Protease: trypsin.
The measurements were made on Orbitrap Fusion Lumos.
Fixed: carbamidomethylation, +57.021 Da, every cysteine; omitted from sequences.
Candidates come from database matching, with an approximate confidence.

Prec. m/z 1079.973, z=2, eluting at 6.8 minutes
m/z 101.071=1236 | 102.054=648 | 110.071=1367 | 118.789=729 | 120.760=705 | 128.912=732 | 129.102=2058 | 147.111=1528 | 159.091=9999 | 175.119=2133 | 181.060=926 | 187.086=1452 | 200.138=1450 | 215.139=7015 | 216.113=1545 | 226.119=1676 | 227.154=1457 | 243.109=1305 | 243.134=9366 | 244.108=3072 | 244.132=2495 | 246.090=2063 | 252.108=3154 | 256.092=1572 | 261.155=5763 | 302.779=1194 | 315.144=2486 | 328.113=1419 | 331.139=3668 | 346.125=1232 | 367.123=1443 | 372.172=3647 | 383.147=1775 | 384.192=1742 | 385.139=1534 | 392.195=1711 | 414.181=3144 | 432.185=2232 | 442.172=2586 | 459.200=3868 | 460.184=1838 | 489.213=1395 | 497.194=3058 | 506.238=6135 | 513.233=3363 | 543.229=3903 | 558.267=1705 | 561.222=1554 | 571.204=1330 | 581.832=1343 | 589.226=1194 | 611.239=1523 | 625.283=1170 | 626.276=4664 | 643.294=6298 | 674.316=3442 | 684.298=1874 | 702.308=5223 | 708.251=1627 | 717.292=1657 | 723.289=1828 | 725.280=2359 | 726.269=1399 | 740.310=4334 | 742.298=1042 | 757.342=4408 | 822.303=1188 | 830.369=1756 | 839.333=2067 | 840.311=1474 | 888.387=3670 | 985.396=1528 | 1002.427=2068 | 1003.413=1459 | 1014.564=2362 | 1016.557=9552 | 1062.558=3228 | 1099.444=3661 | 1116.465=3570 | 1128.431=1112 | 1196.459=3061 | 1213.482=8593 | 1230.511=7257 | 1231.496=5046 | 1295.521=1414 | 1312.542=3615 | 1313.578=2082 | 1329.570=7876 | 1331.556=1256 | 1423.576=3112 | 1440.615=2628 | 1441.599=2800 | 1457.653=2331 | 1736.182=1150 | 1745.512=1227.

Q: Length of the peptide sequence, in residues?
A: A total of 18 residues.

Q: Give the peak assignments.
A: 147.111 (y1), 261.155 (y2), 392.195 (y3), 506.238 (y4), 643.294 (y5), 757.342 (y6), 888.387 (y7), 1002.427 (y8), 1116.465 (y9), 1230.511 (y10), 1329.570 (y11), 1457.653 (y12), 243.134 (b2), 372.172 (b3), 459.200 (b4), 702.308 (b6), 830.369 (b7), 129.102 (y1-H2O), 244.132 (y2-NH3), 489.213 (y4-NH3), 626.276 (y5-NH3), 740.310 (y6-NH3), 985.396 (y8-NH3), 1099.444 (y9-NH3), 1213.482 (y10-NH3), 1312.542 (y11-NH3), 1440.615 (y12-NH3), 684.298 (b6-H2O), 215.139 (a2), 674.316 (a6), 216.113 (int(GW-CO)), 244.108 (int(GW)), 246.090 (int(NM)), 252.108 (int(NH)), 315.144 (int(WQ)), 328.113 (int(EES-H2O)), 331.139 (int(SGW)), 346.125 (int(EES)), 383.147 (int(MNH)), 460.184 (int(ESGW)), 497.194 (int(NMNH)), 101.071 (immonium Q), 102.054 (immonium E), 110.071 (immonium H), 159.091 (immonium W)

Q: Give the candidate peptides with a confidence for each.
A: LEESGWQVNNNMNHNMNK (confidence 0.99)